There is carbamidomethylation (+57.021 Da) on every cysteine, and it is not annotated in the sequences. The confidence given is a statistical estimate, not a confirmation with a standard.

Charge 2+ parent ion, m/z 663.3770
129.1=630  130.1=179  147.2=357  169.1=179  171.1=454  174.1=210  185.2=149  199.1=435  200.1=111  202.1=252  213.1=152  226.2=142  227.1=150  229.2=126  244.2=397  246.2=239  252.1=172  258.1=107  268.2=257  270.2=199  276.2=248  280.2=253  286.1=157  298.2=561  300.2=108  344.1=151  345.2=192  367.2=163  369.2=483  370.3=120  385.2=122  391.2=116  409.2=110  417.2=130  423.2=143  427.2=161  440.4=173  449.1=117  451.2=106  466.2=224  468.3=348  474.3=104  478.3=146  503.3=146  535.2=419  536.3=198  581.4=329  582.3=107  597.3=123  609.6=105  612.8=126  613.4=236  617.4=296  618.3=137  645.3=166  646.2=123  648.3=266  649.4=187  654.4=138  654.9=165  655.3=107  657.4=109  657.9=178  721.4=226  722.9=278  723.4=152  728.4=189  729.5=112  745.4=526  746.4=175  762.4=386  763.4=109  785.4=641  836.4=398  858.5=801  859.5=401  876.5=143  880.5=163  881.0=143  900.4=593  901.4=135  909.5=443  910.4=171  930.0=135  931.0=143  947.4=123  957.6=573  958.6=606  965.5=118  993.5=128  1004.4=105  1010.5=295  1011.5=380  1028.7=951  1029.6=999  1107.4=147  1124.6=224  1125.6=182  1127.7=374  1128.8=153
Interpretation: TPVAVIQNGTTPK
Match confidence: almost certain
Modified residues: none
Calculated mass: 1324.7351 Da
Error: +3.3 ppm
Matched intensity: 42%
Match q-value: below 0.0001
Precursor neutral mass: 1324.739 Da
Annotation: 129.1 [y1-H2O]; 147.2 [y1]; 171.1 [a2]; 199.1 [b2]; 226.2 [y2-H2O]; 244.2 [y2]; 270.2 [a3]; 280.2 [b3-H2O]; 298.2 [b3]; 345.2 [y3]; 369.2 [b4]; 370.3 [b4+i]; 440.4 [a5]; 468.3 [b5]; 503.3 [y5]; 581.4 [b6]; 582.3 [b6+i]; 612.8 [y12^2]; 617.4 [y6]; 618.3 [y6+i]; 654.4 [parent-H2O^2]; 728.4 [y7-NH3]; 729.5 [y7-NH3+i]; 745.4 [y7]; 746.4 [y7+i]; 858.5 [y8]; 859.5 [y8+i]; 880.5 [b9]; 957.6 [y9]; 1028.7 [y10]; 1127.7 [y11]; 1128.8 [y11+i]

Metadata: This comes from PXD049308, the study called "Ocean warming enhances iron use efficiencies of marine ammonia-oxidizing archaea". The sample material stems from Nitrosopumilus maritimus SCM1. Sample details: strain: SCM1; material: whole cells; medium: trace metal clean medium with 1 mM ammonia. Peptides were produced with trypsin as the protease. The experiment used Orbitrap Fusion as its mass spectrometer. Fragment m/z values are accurate only to about 0.5.